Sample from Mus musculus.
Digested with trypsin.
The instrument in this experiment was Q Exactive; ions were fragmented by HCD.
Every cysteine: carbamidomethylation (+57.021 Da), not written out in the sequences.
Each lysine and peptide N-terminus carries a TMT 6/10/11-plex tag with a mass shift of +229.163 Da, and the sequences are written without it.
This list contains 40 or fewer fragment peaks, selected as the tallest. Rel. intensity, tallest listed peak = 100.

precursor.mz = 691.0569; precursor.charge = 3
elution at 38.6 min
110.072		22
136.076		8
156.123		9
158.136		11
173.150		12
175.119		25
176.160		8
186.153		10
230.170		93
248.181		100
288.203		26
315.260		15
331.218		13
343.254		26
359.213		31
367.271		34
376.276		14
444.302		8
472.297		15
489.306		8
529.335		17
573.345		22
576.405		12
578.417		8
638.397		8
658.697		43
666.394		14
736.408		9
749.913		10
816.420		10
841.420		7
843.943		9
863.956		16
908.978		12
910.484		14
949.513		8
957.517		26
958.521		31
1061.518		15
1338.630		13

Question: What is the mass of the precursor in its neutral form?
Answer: 2070.149 Da [(m/z − 1.00728) × 3].

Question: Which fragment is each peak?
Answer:
376.28: y1
367.27: y2^2+
489.31: y4^2+
749.91: y8^2+
359.21: b1
472.30: b2
573.35: b3
736.41: b4
1338.63: b9
331.22: a1
444.30: a2
136.08: immonium Y
230.17: whole tag

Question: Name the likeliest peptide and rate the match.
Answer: ELTYQTEEDKK (99%)

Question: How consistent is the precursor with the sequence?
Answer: Error in ppm: +1.7 (calculated m/z 691.0557).

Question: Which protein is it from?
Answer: Myosin-6 (Myh6, Q02566), residues 1851 to 1861.

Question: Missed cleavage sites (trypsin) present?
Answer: 1 (after K10).